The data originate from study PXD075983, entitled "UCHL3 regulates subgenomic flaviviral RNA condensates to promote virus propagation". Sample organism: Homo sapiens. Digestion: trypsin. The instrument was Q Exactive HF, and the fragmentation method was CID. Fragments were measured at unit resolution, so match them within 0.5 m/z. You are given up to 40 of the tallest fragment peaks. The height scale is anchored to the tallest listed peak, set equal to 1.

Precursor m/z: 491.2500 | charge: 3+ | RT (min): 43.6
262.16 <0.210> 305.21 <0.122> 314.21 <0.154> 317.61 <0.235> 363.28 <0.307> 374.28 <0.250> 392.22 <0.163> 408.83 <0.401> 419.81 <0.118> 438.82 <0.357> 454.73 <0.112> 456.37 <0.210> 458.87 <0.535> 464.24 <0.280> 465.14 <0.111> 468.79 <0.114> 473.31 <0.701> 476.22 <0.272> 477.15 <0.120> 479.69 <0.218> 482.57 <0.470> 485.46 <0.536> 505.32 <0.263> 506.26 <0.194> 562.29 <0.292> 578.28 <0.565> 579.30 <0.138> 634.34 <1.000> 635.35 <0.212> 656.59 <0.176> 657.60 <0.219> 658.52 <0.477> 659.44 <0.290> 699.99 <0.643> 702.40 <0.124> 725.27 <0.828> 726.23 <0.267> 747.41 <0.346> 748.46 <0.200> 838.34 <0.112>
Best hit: (+304.21)-SNQLFNGHGGH
Match confidence: very strong, 99%
Runners-up: none close
Modified residues: a TMTpro tag on the N-terminus
Chemical formula: C57[13C]7H95N19[15N]2O19
Calculated monoisotopic mass: 1470.7289 Da
Precursor error: -0.5 ppm
Intensity explained: 45%
Backbone bonds with an ion: 5 of 10
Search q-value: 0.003
Protein match: Eukaryotic translation initiation factor 4 gamma 2 (EIF4G2, P78344)
Organism: Homo sapiens
Neutral mass: 1470.728 Da
Peaks accounted for: 363.28 is y7^2, 392.22 is b1, 419.81 is y8^2, 438.82 is b5-18^2, 464.24 is y5, 465.14 is y5 iso1, 485.46 is parent-18^3, 578.28 is y6, 579.30 is y6 iso1, 634.34 is b3, 635.35 is b3 iso1, 725.27 is y7, 726.23 is y7 iso1, 747.41 is b4, 748.46 is b4 iso1, 838.34 is y8